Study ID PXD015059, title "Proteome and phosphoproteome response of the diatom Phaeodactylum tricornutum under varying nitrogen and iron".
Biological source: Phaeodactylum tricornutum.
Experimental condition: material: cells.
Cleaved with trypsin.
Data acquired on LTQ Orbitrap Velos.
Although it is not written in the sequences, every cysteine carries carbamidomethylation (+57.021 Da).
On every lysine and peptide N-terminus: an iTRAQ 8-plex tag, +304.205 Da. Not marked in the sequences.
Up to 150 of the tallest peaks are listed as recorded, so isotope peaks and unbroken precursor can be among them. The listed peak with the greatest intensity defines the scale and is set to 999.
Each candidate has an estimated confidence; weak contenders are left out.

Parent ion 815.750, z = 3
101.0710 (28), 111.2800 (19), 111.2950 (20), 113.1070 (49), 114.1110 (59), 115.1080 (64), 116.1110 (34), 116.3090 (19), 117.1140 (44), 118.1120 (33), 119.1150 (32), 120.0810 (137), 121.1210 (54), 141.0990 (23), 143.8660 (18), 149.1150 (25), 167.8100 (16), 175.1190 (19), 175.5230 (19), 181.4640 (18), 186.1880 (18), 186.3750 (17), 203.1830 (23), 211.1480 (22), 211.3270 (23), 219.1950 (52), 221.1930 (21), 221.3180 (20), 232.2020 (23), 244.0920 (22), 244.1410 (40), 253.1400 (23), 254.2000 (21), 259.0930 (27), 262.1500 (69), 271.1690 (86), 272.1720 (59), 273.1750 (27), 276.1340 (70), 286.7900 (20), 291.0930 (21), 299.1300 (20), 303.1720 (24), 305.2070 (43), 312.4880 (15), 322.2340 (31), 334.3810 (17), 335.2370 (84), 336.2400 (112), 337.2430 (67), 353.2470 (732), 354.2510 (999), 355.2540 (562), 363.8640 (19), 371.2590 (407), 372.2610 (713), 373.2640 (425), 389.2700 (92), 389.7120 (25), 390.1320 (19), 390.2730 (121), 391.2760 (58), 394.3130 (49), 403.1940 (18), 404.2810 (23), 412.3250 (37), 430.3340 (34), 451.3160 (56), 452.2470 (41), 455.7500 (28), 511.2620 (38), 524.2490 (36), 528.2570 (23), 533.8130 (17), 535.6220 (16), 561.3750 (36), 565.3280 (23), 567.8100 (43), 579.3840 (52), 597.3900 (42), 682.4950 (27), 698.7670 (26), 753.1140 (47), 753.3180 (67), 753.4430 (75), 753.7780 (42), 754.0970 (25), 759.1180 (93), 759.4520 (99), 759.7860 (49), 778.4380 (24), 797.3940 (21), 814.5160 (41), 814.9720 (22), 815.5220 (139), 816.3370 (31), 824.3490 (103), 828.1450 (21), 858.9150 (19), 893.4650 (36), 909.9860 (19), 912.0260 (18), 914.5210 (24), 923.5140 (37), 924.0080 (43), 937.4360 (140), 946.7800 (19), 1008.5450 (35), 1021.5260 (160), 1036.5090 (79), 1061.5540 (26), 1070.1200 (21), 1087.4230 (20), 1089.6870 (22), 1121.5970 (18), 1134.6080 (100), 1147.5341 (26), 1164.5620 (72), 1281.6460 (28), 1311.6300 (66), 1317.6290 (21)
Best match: M(+15.99)LNVDQIFQVLANDFDSR, 99%
Modified residues: oxidation on M1; Matched intensity: 17%; Protein match: Uncharacterized protein (PTTT1_LOCUS54338, A0A8J9SGY4); Position in protein: 234-251; Neutral mass: 2444.228 Da
Fragment assignments:
ion	m/z
Imm-Q	101.07
tag reporter	113.11
tag reporter	114.11
tag reporter	115.11
tag reporter	116.11
tag reporter	117.11
tag reporter	118.11
tag reporter	119.12
tag reporter	121.12
y1	175.12
y2-18	244.14
y2	262.15
b1	452.25
y4	524.25
b2	565.33
y6	753.32
b4	778.44
y7	824.35
b5	893.47
y8	937.44
b6	1021.53
y9	1036.51
b7	1134.61
y10-17	1147.53
y10	1164.56
y11	1311.63